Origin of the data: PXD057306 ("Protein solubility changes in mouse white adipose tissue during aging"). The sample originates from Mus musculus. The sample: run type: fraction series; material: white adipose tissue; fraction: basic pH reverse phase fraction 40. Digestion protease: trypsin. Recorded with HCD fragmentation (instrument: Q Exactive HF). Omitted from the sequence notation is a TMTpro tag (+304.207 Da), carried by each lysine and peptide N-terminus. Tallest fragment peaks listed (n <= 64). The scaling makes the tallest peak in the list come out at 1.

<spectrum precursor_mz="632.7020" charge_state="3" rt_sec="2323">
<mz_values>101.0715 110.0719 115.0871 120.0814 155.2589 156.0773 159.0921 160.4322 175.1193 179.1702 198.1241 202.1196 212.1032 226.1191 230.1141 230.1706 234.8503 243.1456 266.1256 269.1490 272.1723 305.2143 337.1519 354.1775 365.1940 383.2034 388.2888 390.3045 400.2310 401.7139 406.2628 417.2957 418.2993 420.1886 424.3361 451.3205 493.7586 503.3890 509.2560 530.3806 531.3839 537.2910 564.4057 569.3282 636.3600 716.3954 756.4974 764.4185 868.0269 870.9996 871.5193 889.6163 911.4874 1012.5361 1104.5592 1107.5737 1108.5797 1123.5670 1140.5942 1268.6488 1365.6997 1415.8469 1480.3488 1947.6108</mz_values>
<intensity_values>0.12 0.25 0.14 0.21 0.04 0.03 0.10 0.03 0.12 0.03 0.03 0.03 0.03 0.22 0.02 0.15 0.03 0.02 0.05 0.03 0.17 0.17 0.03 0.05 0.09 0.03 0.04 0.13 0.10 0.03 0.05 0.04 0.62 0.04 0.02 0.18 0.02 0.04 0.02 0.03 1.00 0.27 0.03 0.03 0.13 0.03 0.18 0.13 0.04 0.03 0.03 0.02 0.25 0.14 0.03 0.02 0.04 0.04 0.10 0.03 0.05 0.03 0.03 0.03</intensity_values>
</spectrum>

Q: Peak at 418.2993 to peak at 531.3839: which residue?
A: The gap equals 113.0846 and corresponds to leucine or isoleucine (L/I), which has a residue mass of 113.0841.

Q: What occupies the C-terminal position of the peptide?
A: Arginine, R.

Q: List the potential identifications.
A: LLPQQTFQVHQPR
Assignment confidence: very high

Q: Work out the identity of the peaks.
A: 101.0715 imm. Q, 110.0719 imm. H, 120.0814 imm. F, 175.1193 y1, 198.1241 internal PQ-28, 202.1196 internal QT-28, 212.1032 internal QT-18, 226.1191 internal PQ, 230.1141 internal QT, 266.1256 internal HQ, 269.1490 y4^2+, 272.1723 y2, 305.2143 whole tag, 354.1775 internal PQQ, 365.1940 internal QVH, 383.2034 y3-17, 390.3045 a1, 400.2310 y3, 418.2993 b1, 503.3890 a2, 531.3839 b2, 537.2910 y4, 636.3600 y5, 756.4974 b4, 764.4185 y6, 911.4874 y7, 1012.5361 y8, 1123.5670 y9-17, 1140.5942 y9, 1268.6488 y10, 1365.6997 y11

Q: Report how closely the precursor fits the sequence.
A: Since the calculated m/z is 632.6973, the error works out to +7.4 ppm.

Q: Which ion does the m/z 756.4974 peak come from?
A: The ion b4 accounts for m/z 756.4974: the first 4 residues (LLPQ), charge 1+.

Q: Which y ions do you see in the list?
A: y1, y2, y3, y4, y5, y6, y7, y8, y9, y10 and y11.